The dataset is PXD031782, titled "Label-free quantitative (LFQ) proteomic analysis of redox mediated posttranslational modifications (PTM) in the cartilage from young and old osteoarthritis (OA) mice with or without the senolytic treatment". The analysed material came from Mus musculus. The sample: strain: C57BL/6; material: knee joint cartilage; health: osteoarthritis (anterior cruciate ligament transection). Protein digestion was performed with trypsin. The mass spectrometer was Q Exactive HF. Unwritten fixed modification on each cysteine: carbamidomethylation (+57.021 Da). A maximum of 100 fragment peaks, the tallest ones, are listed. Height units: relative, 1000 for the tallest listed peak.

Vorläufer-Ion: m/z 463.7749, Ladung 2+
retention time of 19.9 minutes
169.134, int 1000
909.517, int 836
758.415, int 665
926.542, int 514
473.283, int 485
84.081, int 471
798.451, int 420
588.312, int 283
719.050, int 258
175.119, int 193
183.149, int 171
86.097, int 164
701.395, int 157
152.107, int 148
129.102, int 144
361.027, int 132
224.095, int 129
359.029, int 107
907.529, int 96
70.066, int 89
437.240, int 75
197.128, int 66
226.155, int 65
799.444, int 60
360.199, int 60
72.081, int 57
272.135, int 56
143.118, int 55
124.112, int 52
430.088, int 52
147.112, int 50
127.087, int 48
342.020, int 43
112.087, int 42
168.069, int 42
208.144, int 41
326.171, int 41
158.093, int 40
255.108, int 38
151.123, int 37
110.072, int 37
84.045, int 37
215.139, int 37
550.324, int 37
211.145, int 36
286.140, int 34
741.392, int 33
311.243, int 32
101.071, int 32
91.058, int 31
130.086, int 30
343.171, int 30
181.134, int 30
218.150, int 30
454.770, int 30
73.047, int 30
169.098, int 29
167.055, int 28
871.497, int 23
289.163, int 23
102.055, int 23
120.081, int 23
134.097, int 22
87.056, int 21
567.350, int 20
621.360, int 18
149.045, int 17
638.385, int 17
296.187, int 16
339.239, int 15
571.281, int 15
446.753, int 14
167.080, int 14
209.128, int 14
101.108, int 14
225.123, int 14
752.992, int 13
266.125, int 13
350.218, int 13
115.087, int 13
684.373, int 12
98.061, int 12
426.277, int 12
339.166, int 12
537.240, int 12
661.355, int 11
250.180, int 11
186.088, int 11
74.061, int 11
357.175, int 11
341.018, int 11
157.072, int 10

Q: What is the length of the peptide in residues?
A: Its length is 8 residues.

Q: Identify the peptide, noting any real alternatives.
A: KPIPSWAK
Probability: 95%

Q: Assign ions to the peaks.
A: prec at 926.542; imm K-NH3 at 84.081; y7 at 798.451; y5 at 588.312; imm L/I at 86.097; y6 at 701.395; y1-H2O at 129.102; imm P at 70.066; b2 at 226.155; y1 at 147.112; b2-H2O at 208.144; a3 at 311.243; y1-NH3 at 130.086; y2 at 218.150; prec-H2O²⁺ at 454.770; b3 at 339.239; y5-NH3 at 571.281; b2-NH3 at 209.128; a1 at 101.108; y6-NH3 at 684.373

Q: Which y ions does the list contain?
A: y1, y2, y5, y6 and y7.

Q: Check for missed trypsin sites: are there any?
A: There are none.

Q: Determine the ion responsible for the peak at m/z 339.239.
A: The peak at m/z 339.239 comes from b3, that is, the first 3 residues (KPI), charge 1+.

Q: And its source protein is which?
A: Inner centromere protein (Incenp, Q9WU62), residues 808 to 815.